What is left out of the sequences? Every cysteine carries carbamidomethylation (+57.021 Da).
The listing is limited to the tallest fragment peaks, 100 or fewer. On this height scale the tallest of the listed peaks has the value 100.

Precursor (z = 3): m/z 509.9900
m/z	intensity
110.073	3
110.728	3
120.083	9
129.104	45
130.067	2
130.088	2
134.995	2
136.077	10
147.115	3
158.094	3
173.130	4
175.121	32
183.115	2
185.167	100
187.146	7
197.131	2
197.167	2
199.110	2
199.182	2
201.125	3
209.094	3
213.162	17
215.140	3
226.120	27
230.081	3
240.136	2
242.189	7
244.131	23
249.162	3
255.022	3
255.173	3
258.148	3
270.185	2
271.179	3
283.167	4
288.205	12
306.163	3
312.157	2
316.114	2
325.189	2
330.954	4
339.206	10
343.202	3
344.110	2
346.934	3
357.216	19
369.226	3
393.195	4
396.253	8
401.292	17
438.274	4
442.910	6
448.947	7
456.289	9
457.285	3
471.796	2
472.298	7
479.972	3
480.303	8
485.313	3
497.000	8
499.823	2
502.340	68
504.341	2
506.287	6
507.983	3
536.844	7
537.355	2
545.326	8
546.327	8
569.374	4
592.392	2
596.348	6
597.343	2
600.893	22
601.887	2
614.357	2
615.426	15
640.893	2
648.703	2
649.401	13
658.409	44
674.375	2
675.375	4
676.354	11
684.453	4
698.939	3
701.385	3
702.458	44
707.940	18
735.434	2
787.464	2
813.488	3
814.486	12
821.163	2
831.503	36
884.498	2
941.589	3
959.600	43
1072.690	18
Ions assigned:
m/z 185.167: a2
m/z 502.340: y4
m/z 658.409: y11^2
m/z 702.458: y6
m/z 959.600: y8
m/z 831.503: y7
m/z 175.121: y1
m/z 244.131: int(DK)
m/z 600.893: y10^2
m/z 357.216: int(DKI)
m/z 1072.690: y9
m/z 707.940: y12^2
m/z 213.162: b2
m/z 401.292: y3
m/z 615.426: y5
m/z 649.401: y11-18^2
m/z 288.205: y2
m/z 456.289: b4
m/z 480.303: y8^2
m/z 242.189: int(KI)
m/z 472.298: y12^3
m/z 187.146: int(LT-28)
m/z 536.844: y9^2
m/z 173.130: int(SL-28)
m/z 569.374: b5
m/z 438.274: b4-18
m/z 684.453: y6-18
m/z 258.148: int(KE)
m/z 343.202: int(VDK)
m/z 201.125: int(SL)
m/z 485.313: y4-17
m/z 158.094: y1-17
m/z 813.488: y7-18
m/z 941.589: y8-18
m/z 215.140: int(LT)
m/z 698.939: y12-18^2
m/z 271.179: y2-17
m/z 197.131: int(LT-18)
m/z 183.115: int(SL-18)
m/z 240.136: int(KE-18)
Likeliest peptide: LVDKIKESLTLLR
Conf.: 0.99
Next best: -
Molecular formula: C69H126N18O20 | Theoretical neutral mass: 1526.9396 Da | Matched intensity: 68% | Cleavages seen: 12 of 12 | Order not shown by the fragments: none

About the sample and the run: Sample source (organism): Homo sapiens. Fragmentation: HCD.